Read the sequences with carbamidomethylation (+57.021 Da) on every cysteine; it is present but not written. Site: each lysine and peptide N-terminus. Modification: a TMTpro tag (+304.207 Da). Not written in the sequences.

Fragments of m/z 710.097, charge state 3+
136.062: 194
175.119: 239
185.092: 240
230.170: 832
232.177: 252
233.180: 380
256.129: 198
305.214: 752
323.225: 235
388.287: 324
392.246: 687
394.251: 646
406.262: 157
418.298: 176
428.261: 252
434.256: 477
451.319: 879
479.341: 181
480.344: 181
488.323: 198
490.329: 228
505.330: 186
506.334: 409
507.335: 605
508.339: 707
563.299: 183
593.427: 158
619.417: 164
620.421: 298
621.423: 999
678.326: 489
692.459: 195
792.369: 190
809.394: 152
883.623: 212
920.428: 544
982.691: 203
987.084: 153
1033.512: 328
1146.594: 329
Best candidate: EEDNQLIVKK, probability 99%
Modifications: only the fixed ones
Chemical formula: C76[13C]21H165N17[15N]6O28
Backbone bonds with an ion: 9 of 9
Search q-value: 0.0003
Residues the ladder does not order: none
Labelled peaks: 451.319 (y1) | 305.214 (intact tag) | 920.428 (b5) | 678.326 (b3) | 434.256 (b1) | 1146.594 (b7) | 1033.512 (b6) | 883.623 (y2) | 982.691 (y3) | 792.369 (b4) | 563.299 (b2) | 406.262 (a1)

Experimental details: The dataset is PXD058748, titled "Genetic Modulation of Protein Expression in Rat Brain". Taxon: Rattus norvegicus. Conditions of this sample: material: whole brain. Digestion: trypsin. Instrument: Orbitrap Fusion, HCD.